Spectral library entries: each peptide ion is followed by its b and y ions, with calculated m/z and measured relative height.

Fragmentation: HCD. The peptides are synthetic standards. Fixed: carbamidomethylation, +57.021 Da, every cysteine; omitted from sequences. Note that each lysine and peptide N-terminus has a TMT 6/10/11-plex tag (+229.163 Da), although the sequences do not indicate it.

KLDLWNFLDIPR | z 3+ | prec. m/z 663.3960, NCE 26
'175.119': 30 [y1]
'272.172': 60 [y2]
'294.218': 10 [b1 2+]
'350.760': 20 [b2 2+]
'385.256': 580 [y3]
'408.273': 560 [b3 2+]
'464.815': 80 [b4 2+]
'500.283': 20 [y4]
'557.855': 100 [b5 2+]
'613.367': 40 [y5]
'614.876': 110 [b6 2+]
'688.411': 100 [b7 2+]
'744.953': 60 [b8 2+]
'760.435': 40 [y6]
'802.466': 1000 [b9 2+]
'815.539': 10 [b3]
'859.008': 80 [b10 2+]
'874.478': 50 [y7]
'907.534': 10 [b11 2+]
'1060.557': 30 [y8]
'1173.641': 130 [y9]

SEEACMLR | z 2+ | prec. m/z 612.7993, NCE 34
'175.119': 1000 [y1]
'288.203': 80 [y2]
'317.202': 130 [b1]
'419.243': 80 [y3]
'446.245': 230 [b2]
'575.287': 430 [b3]
'579.274': 50 [y4]
'646.325': 460 [b4]
'650.311': 420 [y5]
'779.354': 280 [y6]
'806.355': 940 [b5]
'908.396': 190 [y7]
'937.396': 760 [b6]
'1050.480': 450 [b7]

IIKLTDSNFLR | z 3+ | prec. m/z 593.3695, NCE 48
'175.119': 1000 [y1]
'288.203': 110 [y2]
'343.254': 690 [b1]
'407.302': 360 [b3 2+]
'435.271': 100 [y3]
'456.338': 290 [b2]
'463.844': 170 [b4 2+]
'514.368': 80 [b5 2+]
'549.314': 60 [y4]
'571.881': 680 [b6 2+]
'615.397': 170 [b7 2+]
'636.346': 900 [y5]
'661.885': 20 [y9 2+]
'672.419': 240 [b8 2+]
'718.427': 20 [y10 2+]
'751.373': 80 [y6]
'802.495': 20 [b10 2+]
'852.421': 90 [y7]
'965.505': 110 [y8]

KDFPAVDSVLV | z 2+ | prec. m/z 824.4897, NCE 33
'231.170': 80 [y2]
'509.310': 130 [b5 2+]
'558.845': 130 [b6 2+]
'587.428': 20 [b1]
'616.358': 600 [b7 2+]
'659.874': 1000 [b8 2+]
'702.455': 110 [b2]
'709.408': 490 [b9 2+]
'765.950': 180 [b10 2+]
'849.523': 40 [b3]
'1017.613': 20 [b5]
'1116.682': 20 [b6]
'1231.709': 30 [b7]
'1318.741': 30 [b8]
'1417.809': 20 [b9]

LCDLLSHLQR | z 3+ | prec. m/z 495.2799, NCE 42
'175.119': 150 [y1]
'277.164': 90 [y4 2+]
'303.178': 90 [y2]
'320.680': 30 [y5 2+]
'343.254': 120 [b1]
'416.262': 200 [y3]
'503.285': 110 [b2]
'553.320': 120 [y4]
'618.312': 1000 [b3]
'640.353': 300 [y5]
'731.396': 180 [b4]
'753.437': 80 [y6]
'844.480': 40 [b5]
'866.521': 10 [y7]
'931.512': 20 [b6]

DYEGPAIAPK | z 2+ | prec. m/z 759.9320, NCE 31
'345.197': 220 [b1]
'376.276': 120 [y1]
'473.328': 1000 [y2]
'508.260': 140 [b2]
'544.366': 470 [y3]
'637.303': 450 [b3]
'657.450': 90 [y4]
'694.325': 250 [b4]
'728.487': 20 [y5]
'791.377': 20 [b5]
'825.540': 170 [y6]
'862.414': 260 [b6]
'882.561': 310 [y7]
'975.498': 430 [b7]
'1011.604': 90 [y8]
'1046.536': 530 [b8]
'1174.667': 110 [y9]

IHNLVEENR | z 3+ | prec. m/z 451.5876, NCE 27
'175.119': 20 [y1]
'240.660': 110 [b2 2+]
'289.162': 80 [y2]
'297.682': 1000 [b3 2+]
'323.661': 10 [y5 2+]
'343.254': 50 [b1]
'354.224': 500 [b4 2+]
'403.758': 60 [b5 2+]
'418.204': 70 [y3]
'468.279': 20 [b6 2+]
'480.313': 140 [b2]
'547.247': 310 [y4]
'594.356': 60 [b3]
'646.315': 240 [y5]
'707.440': 20 [b4]
'759.400': 40 [y6]
'873.442': 10 [y7]

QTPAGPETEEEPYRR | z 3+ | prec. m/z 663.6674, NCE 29
'175.119': 380 [y1]
'296.172': 970 [y4 2+]
'358.229': 320 [b1]
'360.693': 640 [y5 2+]
'425.214': 520 [y6 2+]
'459.276': 380 [b2]
'489.736': 40 [y7 2+]
'540.259': 1000 [y8 2+]
'591.336': 190 [y4]
'627.366': 340 [b4]
'653.307': 210 [y10 2+]
'681.818': 170 [y11 2+]
'684.388': 560 [b5]
'720.379': 60 [y5]
'765.863': 700 [y13 2+]
'816.387': 600 [y14 2+]
'907.942': 760 [b14 2+]
'910.483': 390 [b7]
'1140.573': 180 [b9]
'1269.616': 240 [b10]
'1398.659': 290 [b11]

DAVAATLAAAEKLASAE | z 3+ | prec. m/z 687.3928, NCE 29
'148.060': 333 [y1]
'219.098': 452 [y2]
'306.130': 214 [y3]
'377.167': 167 [y4]
'490.251': 143 [y5]
'515.303': 214 [b3]
'586.340': 167 [b4]
'657.377': 333 [b5]
'758.425': 595 [b6]
'785.964': 1000 [b12 2+]
'842.506': 810 [b13 2+]
'847.509': 191 [y6]
'871.509': 191 [b7]
'878.024': 905 [b14 2+]
'921.540': 381 [b15 2+]
'942.546': 286 [b8]
'976.551': 262 [y7]
'1047.588': 310 [y8]